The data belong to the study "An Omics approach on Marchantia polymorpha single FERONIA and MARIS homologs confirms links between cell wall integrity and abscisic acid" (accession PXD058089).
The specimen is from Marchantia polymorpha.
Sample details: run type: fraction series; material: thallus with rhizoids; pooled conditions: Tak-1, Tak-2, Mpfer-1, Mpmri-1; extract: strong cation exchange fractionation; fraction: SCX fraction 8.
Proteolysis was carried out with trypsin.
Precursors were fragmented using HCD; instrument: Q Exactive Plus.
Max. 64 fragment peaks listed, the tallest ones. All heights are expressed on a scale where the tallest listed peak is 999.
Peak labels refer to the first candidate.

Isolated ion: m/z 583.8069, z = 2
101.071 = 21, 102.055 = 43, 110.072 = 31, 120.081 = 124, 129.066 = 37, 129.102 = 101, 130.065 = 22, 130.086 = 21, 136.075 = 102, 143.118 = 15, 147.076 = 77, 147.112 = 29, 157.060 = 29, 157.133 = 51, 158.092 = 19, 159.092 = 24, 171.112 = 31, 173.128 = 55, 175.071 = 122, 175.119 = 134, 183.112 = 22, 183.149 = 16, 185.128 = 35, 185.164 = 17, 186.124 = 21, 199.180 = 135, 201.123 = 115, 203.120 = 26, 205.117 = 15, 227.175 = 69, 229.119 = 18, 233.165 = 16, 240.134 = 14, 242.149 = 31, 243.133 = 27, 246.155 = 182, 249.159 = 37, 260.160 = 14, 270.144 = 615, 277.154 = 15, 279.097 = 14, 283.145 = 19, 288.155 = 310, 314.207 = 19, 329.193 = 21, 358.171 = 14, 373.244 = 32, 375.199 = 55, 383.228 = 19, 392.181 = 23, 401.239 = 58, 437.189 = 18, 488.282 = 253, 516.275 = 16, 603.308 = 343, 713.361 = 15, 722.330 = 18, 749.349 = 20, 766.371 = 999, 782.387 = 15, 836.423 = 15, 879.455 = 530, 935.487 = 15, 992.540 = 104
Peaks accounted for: 102.055 -> immonium E | 136.075 -> immonium Y | 147.076 -> a(2) | 157.060 -> b(2)-H2O | 158.092 -> y(1)-NH3 | 173.128 -> int(SL-CO) | 175.071 -> b(2) | 175.119 -> y(1) | 183.112 -> int(SL-H2O) | 199.180 -> int(LL-CO) | 201.123 -> int(SL) | 227.175 -> int(LL) | 229.119 -> int(DL) | 243.133 -> int(LE) | 246.155 -> y(2) | 249.159 -> int(LY-CO) | 260.160 -> a(3) | 270.144 -> b(3)-H2O | 277.154 -> int(LY) | 279.097 -> int(YD) | 288.155 -> b(3) | 314.207 -> int(SLL) | 358.171 -> y(3)-NH3 | 373.244 -> a(4) | 375.199 -> y(3) | 383.228 -> b(4)-H2O | 392.181 -> int(LYD) | 401.239 -> b(4) | 488.282 -> y(4) | 603.308 -> y(5) | 749.349 -> y(6)-NH3 | 766.371 -> y(6) | 879.455 -> y(7) | 992.540 -> y(8)
Rank 1: SSLLYDLEAR
Certainty: 99%
PTMs: none
Molecular formula: C51H83N13O18
Calculated monoisotopic mass: 1165.5979 Da
Precursor mass error: +1.2 ppm
Share of listed intensity explained: 84%
Backbone bonds with an ion: 8 of 9